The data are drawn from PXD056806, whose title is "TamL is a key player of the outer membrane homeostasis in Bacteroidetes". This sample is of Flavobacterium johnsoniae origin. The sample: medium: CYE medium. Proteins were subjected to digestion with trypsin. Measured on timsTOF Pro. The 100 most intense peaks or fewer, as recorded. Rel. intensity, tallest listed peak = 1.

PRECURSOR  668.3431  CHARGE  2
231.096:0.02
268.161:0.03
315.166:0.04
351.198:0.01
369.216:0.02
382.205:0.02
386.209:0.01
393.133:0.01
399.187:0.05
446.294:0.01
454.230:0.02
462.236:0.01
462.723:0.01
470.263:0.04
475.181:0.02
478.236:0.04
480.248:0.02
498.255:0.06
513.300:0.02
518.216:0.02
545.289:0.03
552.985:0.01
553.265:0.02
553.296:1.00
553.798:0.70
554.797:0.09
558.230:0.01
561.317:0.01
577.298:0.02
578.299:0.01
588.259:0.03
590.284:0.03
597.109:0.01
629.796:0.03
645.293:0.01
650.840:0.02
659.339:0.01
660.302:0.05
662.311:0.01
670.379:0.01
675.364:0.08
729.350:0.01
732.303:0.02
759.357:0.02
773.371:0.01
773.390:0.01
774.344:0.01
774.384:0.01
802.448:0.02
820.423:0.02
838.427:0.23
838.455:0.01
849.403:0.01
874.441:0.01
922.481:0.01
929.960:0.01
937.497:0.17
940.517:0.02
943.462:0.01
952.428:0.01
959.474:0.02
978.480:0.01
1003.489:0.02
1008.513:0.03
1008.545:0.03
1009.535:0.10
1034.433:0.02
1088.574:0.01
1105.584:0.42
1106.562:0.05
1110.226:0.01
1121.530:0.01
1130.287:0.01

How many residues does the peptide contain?
Peptide length = 12 residues.

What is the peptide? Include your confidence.
TEPAVYNDIVSK [99%]

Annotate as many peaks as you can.
446.294 y4, 561.317 y5, 675.364 y6, 838.427 y7, 937.497 y8, 1008.545 y9, 1105.584 y10, 553.296 y10^2, 231.096 b2, 399.187 b4, 498.255 b5, 820.423 y7-H2O, 1088.574 y10-NH3, 480.248 b5-H2O, 659.339 prec-H2O^2, 553.798 y10^2 iso1

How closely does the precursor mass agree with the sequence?
Calculation gives m/z 668.3432, hence an error of -0.1 ppm.

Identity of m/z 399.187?
The identity of the m/z 399.187 peak is b4: the first 4 residues (TEPA), charge 1+.

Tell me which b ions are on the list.
b2, b4 and b5.